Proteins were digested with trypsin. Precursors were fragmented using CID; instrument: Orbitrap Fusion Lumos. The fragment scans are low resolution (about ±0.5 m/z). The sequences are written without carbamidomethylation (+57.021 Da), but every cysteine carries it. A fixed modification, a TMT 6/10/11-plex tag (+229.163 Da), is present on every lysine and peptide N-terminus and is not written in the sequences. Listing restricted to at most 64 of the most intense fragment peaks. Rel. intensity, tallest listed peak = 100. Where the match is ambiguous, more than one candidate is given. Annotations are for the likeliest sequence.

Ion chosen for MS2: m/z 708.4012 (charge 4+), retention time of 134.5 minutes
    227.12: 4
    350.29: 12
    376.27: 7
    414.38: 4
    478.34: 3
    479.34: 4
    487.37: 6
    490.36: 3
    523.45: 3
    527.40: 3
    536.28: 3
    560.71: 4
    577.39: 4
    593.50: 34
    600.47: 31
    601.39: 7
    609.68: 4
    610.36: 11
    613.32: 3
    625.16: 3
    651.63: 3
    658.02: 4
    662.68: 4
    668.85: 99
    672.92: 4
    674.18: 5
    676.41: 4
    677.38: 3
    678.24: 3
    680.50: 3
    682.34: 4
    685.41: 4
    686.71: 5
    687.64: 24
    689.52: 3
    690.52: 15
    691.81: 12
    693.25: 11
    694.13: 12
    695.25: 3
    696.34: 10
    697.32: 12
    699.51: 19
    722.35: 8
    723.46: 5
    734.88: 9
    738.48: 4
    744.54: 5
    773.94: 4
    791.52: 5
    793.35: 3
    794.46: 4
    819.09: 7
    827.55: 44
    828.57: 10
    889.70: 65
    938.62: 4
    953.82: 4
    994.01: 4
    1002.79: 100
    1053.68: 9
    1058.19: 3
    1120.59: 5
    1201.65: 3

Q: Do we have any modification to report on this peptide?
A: No, none to report.

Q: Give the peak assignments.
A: 376.27 -> y1; 523.45 -> y2; 734.88 -> y8++; 791.52 -> y9++; 889.70 -> y11++; 593.50 -> y11+++; 1002.79 -> y13++; 668.85 -> y13+++; 487.37 -> b3; 600.47 -> b4; 699.51 -> b5; 350.29 -> b5++; 827.55 -> b6; 1053.68 -> b8; 672.92 -> b11-H2O++; 794.46 -> b13-H2O++; 601.39 -> b4 M+1; 828.57 -> b6 M+1

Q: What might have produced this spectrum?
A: GTVIVQPEPVLNEDKDDFK - 0.99

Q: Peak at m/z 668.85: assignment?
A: That's y13+++ at m/z 668.85, in other words the last 13 residues (PEPVLNEDKDDFK), charge 3+.

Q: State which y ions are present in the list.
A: y1, y2, y8, y9, y11 and y13.